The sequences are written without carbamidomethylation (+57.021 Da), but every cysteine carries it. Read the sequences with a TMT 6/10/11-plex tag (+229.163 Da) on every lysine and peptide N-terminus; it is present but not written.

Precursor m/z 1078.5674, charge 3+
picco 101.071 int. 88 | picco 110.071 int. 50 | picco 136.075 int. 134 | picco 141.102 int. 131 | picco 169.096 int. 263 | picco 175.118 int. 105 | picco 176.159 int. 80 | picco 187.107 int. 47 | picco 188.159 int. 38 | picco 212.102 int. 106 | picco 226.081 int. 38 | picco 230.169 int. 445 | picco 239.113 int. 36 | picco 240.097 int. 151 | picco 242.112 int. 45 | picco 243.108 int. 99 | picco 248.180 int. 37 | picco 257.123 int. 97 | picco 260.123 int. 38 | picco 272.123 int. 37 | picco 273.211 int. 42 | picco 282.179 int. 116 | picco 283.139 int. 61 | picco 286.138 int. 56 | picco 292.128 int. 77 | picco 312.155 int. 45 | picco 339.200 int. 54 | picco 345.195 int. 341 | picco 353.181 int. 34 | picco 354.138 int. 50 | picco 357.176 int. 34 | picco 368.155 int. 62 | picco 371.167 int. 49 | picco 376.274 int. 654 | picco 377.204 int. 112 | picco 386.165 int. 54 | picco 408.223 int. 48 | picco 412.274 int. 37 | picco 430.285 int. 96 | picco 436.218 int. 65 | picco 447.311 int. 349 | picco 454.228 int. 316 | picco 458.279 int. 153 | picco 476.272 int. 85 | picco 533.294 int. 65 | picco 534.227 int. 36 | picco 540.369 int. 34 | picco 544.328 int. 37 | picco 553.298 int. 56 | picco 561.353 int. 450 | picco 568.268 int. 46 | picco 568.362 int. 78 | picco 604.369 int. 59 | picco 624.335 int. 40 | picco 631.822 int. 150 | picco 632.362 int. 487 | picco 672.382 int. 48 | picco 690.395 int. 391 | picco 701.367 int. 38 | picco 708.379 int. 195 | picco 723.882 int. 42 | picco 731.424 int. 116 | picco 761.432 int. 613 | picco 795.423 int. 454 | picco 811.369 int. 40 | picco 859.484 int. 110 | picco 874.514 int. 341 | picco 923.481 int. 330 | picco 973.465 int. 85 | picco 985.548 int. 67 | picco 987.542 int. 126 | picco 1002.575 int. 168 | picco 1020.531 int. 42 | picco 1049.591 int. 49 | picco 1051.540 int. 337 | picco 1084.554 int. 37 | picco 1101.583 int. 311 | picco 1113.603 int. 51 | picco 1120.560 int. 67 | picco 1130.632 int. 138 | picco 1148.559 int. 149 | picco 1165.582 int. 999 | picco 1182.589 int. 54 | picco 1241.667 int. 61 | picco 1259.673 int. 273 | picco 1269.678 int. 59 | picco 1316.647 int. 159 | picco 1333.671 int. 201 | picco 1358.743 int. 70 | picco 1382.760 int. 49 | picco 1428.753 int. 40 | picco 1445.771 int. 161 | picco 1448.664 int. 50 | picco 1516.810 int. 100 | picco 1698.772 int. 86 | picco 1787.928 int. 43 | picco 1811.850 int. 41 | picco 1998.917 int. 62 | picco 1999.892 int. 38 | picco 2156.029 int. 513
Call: M(ox)VGVYQQNPALGDVASVEQQLAENAK [99%]
Modifications: oxidation on M1
Calculated monoisotopic mass: 3232.6804 Da
Explained intensity: 78%
Bond coverage: 22 of 25
Protein match: Uncharacterized protein (NEMVEDRAFT_v1g160673, A7RMS6)
Location: 363-388
Residues whose order the peaks leave open: P9-A10, G12-V14
Ions assigned:
b8: 1165.582
y1: 376.274
y5: 761.432
b4: 632.362
b5: 795.423
y3: 561.353
intact tag: 230.169
y4: 690.395
y2: 447.311
y6: 874.514
b7: 1051.540
b6: 923.481
internal PALGD: 454.228
b8-CH4SO: 1101.583
y9: 1259.673
internal PA: 169.096
b10: 1333.671
y7: 1002.575
y11: 1445.771
b10-NH3: 1316.647
b8-NH3: 1148.559
y8: 1130.632
Imm-Y: 136.075
internal PA-CO: 141.102
b7-CH4SO: 987.542
b5-CH4SO: 731.424
internal PAL: 282.179
b1: 377.204
b6-CH4SO: 859.484
internal NP: 212.102
y12: 1516.810
internal QN: 243.108
internal QQ: 257.123
y2-NH3: 430.285
Imm-Q: 101.071
b2: 476.272
b4-CH4SO: 568.362
internal YQ: 292.128
y10: 1358.743
y7-NH3: 985.548
b3: 533.294
internal EQQ-H2O: 368.155
y9-H2O: 1241.667
internal NPA: 283.139
a4: 604.369
b10-CH4SO: 1269.678
internal LGD: 286.138
internal PALGDV: 553.298
internal EQQ: 386.165
internal PALG: 339.200
y8-NH3: 1113.603
b11-CH4SO: 1382.760
internal QQN: 371.167
y4-H2O: 672.382
internal SV: 187.107
y15: 1787.928
b11-H2O: 1428.753
internal GDV: 272.123
b2-CH4SO: 412.274
y3-NH3: 544.328
internal YQQN: 534.227
internal VEQ: 357.176

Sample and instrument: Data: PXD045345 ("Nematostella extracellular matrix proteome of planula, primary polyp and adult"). Taxon: Nematostella vectensis. Sample details: material: decellularized mesoglea (extracellular matrix). The protease here was trypsin. Recorded on Q Exactive.